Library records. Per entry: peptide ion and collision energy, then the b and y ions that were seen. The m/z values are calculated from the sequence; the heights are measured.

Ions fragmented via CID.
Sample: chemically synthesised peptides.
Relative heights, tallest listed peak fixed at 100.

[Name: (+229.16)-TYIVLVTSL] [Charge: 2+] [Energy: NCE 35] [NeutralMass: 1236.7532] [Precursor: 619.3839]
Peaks
219.1339 7 <y2>
320.1816 34 <y3>
419.2500 10 <y4>
532.3341 17 <y5>
607.3653 3 <b3>
706.4337 14 <b4>
819.5178 24 <b5>
918.5862 100 <b6>
1019.6339 21 <b7>

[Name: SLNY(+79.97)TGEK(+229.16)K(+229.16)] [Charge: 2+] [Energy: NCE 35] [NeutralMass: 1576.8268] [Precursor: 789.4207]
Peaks
315.1663 3 <b3>
376.2757 66 <y1>
460.3025 36 <y4 2+>
510.8263 44 <y5 2+>
558.1960 15 <b4>
601.7864 7 <b8 2+>
632.3411 100 <y6 2+>
659.2437 5 <b5>
689.3626 100 <y7 2+>
716.2651 11 <b6>
733.5336 62 <y2>
745.9047 41 <y8 2+>
845.3077 14 <b7>
862.5762 9 <y3>
919.5977 46 <y4>
1020.6454 28 <y5>
1202.5656 58 <b8>
1263.6750 5 <y6>
1377.7179 3 <y7>

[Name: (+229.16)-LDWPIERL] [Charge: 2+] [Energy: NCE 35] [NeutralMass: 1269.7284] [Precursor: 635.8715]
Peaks
288.2030 5 <y2>
343.2543 11 <b1>
458.2812 100 <b2>
464.7480 3 <y7 2+>
570.3242 26 <b7 2+>
644.3605 8 <b3>
741.4133 1 <b4>
813.4617 94 <y6>
854.4974 10 <b5>
928.4887 9 <y7>
983.5400 12 <b6>

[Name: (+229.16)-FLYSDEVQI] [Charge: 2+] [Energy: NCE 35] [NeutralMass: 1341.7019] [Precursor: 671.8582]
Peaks
260.1605 24 <y2>
359.2289 3 <y3>
377.2386 3 <b1>
490.3227 6 <b2>
653.3860 30 <b3>
740.4180 6 <b4>
855.4450 9 <b5>
984.4876 100 <b6>
1083.5560 100 <b7>
1211.6146 6 <b8>

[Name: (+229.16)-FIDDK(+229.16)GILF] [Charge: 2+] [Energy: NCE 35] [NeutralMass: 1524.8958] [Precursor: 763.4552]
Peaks
490.3227 6 <b2>
539.3209 11 <b5 2+>
567.8316 19 <b6 2+>
605.3496 52 <b3>
624.3737 58 <b7 2+>
680.9156 100 <b8 2+>
720.3766 56 <b4>
806.5338 50 <y5>
921.5607 41 <y6>
1036.5876 7 <y7>
1134.6559 1 <b6>
1247.7400 1 <b7>

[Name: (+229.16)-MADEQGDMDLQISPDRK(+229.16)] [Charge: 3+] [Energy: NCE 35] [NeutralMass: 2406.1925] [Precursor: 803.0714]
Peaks
266.6920 12 <y2 2+>
361.2107 6 <b1>
372.7319 3 <y4 2+>
376.2757 12 <y1>
416.2479 4 <y5 2+>
432.2478 6 <b2>
472.7899 3 <y6 2+>
532.3768 14 <y2>
536.8193 3 <y7 2+>
547.2748 37 <b3>
593.3613 100 <y8 2+>
647.4038 2 <y3>
650.8748 5 <y9 2+>
676.3173 12 <b4>
716.3950 52 <y10 2+>
744.4565 9 <y4>
773.9084 4 <y11 2+>
804.3759 1 <b5>
831.4886 12 <y5>
861.3974 3 <b6>
866.4485 8 <y13 2+>
930.9698 42 <y14 2+>
944.5726 8 <y6>
976.4243 31 <b7>
988.4833 11 <y15 2+>
1016.4693 6 <b16 2+>
1024.0018 17 <y16 2+>
1072.6312 4 <y7>
1107.4648 5 <b8>
1185.7153 4 <y8>
1222.4917 34 <b9>
1335.5758 3 <b10>
1431.7827 2 <y10>
1463.6344 3 <b11>
1576.7185 2 <b12>
1875.8302 4 <b15>

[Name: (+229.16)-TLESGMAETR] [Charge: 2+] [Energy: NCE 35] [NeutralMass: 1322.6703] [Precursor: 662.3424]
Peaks
276.1666 65 <y2>
331.2179 11 <b1>
444.3019 9 <b2>
476.2463 3 <y4>
573.3445 34 <b3>
607.2868 1 <y5>
717.3980 13 <b5>
751.3403 35 <y7>
848.4385 22 <b6>
880.3829 15 <y8>
919.4756 26 <b7>
993.4670 21 <y9>
1048.5182 100 <b8>
1149.5659 10 <b9>

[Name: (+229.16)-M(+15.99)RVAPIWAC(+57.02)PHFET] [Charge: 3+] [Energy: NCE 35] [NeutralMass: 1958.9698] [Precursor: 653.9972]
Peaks
249.1081 8 <y2>
396.1765 4 <y3>
457.2782 8 <b6 2+>
533.2354 4 <y4>
550.3178 42 <b7 2+>
585.8364 21 <b8 2+>
630.2882 17 <y5>
665.8517 75 <b9 2+>
782.9075 100 <b11 2+>
790.3188 4 <y6>
856.4418 8 <b12 2+>
861.3560 4 <y7>